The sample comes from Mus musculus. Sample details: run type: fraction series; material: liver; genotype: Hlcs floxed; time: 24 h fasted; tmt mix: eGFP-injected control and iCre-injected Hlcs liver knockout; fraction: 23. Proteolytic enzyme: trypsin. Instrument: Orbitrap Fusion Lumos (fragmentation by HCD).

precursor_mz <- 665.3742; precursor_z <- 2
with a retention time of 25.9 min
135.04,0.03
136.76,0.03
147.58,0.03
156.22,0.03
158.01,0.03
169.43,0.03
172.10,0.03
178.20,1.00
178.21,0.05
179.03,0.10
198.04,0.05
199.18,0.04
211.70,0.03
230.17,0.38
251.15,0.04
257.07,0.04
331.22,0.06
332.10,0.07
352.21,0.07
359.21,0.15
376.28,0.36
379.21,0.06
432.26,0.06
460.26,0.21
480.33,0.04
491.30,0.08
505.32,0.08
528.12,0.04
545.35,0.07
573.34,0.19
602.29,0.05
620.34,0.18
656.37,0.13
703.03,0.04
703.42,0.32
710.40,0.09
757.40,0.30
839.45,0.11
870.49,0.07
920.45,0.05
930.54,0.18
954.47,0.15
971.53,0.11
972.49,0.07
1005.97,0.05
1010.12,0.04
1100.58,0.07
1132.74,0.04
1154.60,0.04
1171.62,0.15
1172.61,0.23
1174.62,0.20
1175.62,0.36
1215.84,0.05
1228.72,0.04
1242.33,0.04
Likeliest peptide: [TMT6plex]-ETLHEDK[TMT6plex] (high, 99%)
Theoretical neutral mass: 1328.7342 Da
Explained intensity: 42%
Bonds covered: 6 of 6
Protein's organism: Mus musculus
Stretches of unproven order: none
Peak annotations: 376.28 y1 | 491.30 y2 | 620.34 y3 | 757.40 y4 | 379.21 y4(2+) | 870.49 y5 | 971.53 y6 | 359.21 b1 | 460.26 b2 | 573.34 b3 | 710.40 b4 | 839.45 b5 | 954.47 b6 | 331.22 a1 | 432.26 a2 | 545.35 a3 | 656.37 precursor-H2O(2+) | 230.17 intact tag